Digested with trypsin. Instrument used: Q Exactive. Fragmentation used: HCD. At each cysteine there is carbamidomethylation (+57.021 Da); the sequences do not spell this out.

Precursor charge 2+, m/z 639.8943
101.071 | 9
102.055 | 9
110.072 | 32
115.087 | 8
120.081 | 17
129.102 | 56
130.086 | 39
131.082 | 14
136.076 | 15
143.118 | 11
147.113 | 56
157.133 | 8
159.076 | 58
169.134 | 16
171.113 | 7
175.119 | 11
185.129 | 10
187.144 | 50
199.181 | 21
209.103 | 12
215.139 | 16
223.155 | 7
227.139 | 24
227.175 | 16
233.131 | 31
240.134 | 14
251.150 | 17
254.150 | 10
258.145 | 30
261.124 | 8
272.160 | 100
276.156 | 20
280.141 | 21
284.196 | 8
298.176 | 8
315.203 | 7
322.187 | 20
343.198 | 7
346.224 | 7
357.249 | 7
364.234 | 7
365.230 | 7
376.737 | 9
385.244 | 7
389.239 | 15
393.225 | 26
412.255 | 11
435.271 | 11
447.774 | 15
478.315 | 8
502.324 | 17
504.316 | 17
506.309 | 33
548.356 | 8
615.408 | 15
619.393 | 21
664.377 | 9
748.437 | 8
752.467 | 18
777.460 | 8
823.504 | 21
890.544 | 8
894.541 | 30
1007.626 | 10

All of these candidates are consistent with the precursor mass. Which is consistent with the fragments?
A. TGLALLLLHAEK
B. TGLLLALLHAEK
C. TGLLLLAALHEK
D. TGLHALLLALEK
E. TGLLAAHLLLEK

Option E.

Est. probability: 0.99
Ion assignments: 272.160 is b3 | 159.076 is b2 | 129.102 is y1-18 | 147.113 is y1 | 130.086 is y1-17 | 110.072 is Imm-H | 894.541 is y8 | 258.145 is y2-18 | 393.225 is LAAH internal | 823.504 is y7 | 280.141 is AAH internal | 199.181 is LL-28 internal | 276.156 is y2 | 322.187 is AHL internal | 752.467 is y6 | 502.324 is y4 | 504.316 is y9^2+ | 251.150 is HL internal | 227.175 is LL internal | 389.239 is y3 | 615.408 is y5 | 447.774 is y8^2+ | 131.082 is a2 | 209.103 is AH internal | 435.271 is AHLL internal | 412.255 is y7^2+ | 143.118 is GL-28 internal | 1007.626 is y9 | 185.129 is LA internal | 254.150 is b3-18 | 102.055 is Imm-E | 376.737 is y6^2+ | 664.377 is b7 | 890.544 is b9 | 157.133 is LA-28 internal | 777.460 is b8 | 284.196 is GLL internal | 223.155 is HL-28 internal | 385.244 is b4 | 171.113 is GL internal | 357.249 is a4 | 364.234 is HLL internal